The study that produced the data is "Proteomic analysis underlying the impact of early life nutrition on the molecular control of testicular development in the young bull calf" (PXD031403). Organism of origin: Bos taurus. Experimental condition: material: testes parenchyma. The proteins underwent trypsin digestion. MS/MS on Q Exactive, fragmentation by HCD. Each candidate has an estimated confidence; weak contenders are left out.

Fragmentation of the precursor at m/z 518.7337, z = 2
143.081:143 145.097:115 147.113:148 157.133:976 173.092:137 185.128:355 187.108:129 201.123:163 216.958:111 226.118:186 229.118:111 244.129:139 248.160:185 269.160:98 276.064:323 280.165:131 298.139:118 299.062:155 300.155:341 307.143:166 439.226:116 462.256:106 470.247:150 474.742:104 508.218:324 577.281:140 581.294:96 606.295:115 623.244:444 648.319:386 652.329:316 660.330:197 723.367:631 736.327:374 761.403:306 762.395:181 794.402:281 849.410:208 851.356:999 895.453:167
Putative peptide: DC[Carbamidomethyl]LADVDTK - very high, 99%
Elemental formula: C41H69N11O18S; Precursor mass error: -1.4 ppm; Explained intensity: 16%; Backbone bonds with an ion: 6 of 8; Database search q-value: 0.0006; Order not fixed by the main ion series: D1-C2, V6-D7
Peak labels: y1 147.113, y2 248.160, b2 276.064, y4 462.256, y5 577.281, y6 648.319, y7 761.403